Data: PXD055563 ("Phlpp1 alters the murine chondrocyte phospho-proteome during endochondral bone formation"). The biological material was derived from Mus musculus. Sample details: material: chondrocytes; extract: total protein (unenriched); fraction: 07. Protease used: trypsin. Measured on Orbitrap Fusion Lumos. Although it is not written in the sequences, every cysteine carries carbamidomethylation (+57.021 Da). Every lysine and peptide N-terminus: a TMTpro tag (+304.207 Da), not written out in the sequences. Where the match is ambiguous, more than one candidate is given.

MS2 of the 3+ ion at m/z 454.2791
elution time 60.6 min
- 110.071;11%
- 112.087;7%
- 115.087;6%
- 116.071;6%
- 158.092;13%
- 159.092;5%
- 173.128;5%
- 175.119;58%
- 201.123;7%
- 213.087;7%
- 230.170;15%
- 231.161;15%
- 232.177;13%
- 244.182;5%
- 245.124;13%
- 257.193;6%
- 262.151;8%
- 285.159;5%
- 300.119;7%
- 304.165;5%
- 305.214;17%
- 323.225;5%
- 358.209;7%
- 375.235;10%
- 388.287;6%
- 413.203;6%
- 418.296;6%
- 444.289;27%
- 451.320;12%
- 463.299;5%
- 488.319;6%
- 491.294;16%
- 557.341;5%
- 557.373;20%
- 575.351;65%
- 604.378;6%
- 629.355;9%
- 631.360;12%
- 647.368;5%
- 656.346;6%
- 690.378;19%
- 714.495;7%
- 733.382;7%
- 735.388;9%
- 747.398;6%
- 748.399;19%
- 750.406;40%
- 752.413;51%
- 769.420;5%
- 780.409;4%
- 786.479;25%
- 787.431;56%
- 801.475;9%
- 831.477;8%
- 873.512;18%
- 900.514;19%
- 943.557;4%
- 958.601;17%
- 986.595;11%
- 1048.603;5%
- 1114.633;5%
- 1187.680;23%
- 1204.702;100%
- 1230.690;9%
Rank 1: RIPDSIISR (confident, 99%)
PTMs: only the fixed ones
Calculated monoisotopic mass: 1359.8159 Da
Explained intensity: 45%
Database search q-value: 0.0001
Source protein: Gephyrin (Gphn, A0JNY3)
Neutral mass: 1359.815 Da
Fragment assignments:
mz,ion
175.119,y1 +R
262.151,y2 +S
375.235,y3 +I
488.319,y4 +I
575.351,y5 +S
690.378,y6 +D
787.431,y7 +P
900.514,y8 +I
231.161,b1^2+ +R
786.479,b4 +IPD
873.512,b5 +S
986.595,b6 +I
158.092,y1-NH3
245.124,y2-NH3
358.209,y3-NH3
557.341,y5-H2O
769.420,y7-H2O
557.373,b2-NH3
958.601,a6
300.119,internal PDS
413.203,internal IPDS
112.087,imm. R-NH3
305.214,whole tag